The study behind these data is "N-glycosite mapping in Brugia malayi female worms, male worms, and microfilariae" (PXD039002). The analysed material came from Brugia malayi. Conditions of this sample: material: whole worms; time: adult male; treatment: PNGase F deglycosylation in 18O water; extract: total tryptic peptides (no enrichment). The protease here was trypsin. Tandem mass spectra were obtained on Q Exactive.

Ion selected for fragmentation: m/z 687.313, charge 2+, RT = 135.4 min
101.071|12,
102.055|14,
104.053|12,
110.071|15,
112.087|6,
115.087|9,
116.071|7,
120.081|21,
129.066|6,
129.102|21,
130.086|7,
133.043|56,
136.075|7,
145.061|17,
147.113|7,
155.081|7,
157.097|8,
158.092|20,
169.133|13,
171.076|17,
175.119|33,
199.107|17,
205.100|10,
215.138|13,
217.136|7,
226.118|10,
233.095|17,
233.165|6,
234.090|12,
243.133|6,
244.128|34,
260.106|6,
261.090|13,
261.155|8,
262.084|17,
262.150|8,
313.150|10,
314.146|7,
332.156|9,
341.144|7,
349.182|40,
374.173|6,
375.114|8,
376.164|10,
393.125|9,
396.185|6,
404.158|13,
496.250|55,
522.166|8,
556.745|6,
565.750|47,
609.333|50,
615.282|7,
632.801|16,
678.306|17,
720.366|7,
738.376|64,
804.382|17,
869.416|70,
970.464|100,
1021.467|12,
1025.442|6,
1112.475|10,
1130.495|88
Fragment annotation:
y1 +R	175.119
y2 +S	262.150
y3 +S	349.182
y4 +F	496.250
y5 +L	609.333
y6 +E	738.376
y7 +M	869.416
y8 +T	970.464
y9 +C[+57.0215]	1130.495
y9^2	565.750
y10^2 +V	615.282
b2 +SG	145.061
b3 +V	244.128
b4 +C[+57.0215]	404.158
b9	1025.442
b10 +S	1112.475
y1-17	158.092
y3-17	332.156
y6-18	720.366
y9-18^2	556.745
b3-18	226.118
a4	376.164
p-18^2	678.306
internal GV-28	129.102
internal GV	157.097
internal TM-28	205.100
internal EL-28	215.138
internal TM	233.095
internal C[+57.0215]T-28	234.090
internal EL	243.133
internal VC[+57.0215]	260.106
internal ME	261.090
internal C[+57.0215]T	262.084
internal MEL	374.173
internal C[+57.0215]TM-18	375.114
internal C[+57.0215]TM	393.125
internal C[+57.0215]TME	522.166
imm(E)	102.055
imm(M)	104.053
imm(R-17)	112.087
imm(F)	120.081
imm(C(cam))	133.043
Call: SGVC[+57.0215]TMELFSSR, probability 99%
Calculated monoisotopic mass: 1372.6115 Da | Share of listed intensity explained: 82% | Cleavages seen: 10 of 11 | From protein: non-specific serine/threonine protein kinase (bma-unc-22, A0A0K0JSP5) | Measured neutral mass: 1372.611 Da | Order not fixed by the main ion series: S1-G2